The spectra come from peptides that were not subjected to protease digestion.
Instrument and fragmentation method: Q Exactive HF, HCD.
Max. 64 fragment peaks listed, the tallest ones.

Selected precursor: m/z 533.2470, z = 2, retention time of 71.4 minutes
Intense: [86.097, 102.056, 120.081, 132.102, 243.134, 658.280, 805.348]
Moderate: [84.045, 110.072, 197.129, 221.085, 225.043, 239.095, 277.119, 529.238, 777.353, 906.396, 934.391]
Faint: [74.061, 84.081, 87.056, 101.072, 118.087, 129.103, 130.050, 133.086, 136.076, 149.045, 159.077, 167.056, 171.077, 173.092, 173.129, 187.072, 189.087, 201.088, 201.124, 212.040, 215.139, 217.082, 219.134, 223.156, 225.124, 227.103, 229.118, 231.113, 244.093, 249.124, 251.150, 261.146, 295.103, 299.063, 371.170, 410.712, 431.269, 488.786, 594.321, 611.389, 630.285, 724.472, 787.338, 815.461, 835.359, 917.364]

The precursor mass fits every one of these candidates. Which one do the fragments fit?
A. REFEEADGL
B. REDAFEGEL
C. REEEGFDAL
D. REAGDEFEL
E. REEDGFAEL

It's D: REAGDEFEL. Matched b and y ions stand at 2 for A, 4 for B, 2 for C, 6 for D and 4 for E.

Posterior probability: 0.99
Peaks accounted for: y1 = 132.102 | y2 = 261.146 | b5 = 529.238 | b6 = 658.280 | b7 = 805.348 | b8 = 934.391 | y2-H2O = 243.134 | b7-H2O = 787.338 | b8-NH3 = 917.364 | a6 = 630.285 | a7 = 777.353 | a8 = 906.396 | int. EA-CO = 173.092 | int. EA = 201.088 | int. AGD = 244.093 | int. EF-CO = 249.124 | int. EF = 277.119 | immonium E-H2O = 84.045 | immonium L/I = 86.097 | immonium E = 102.056 | immonium F = 120.081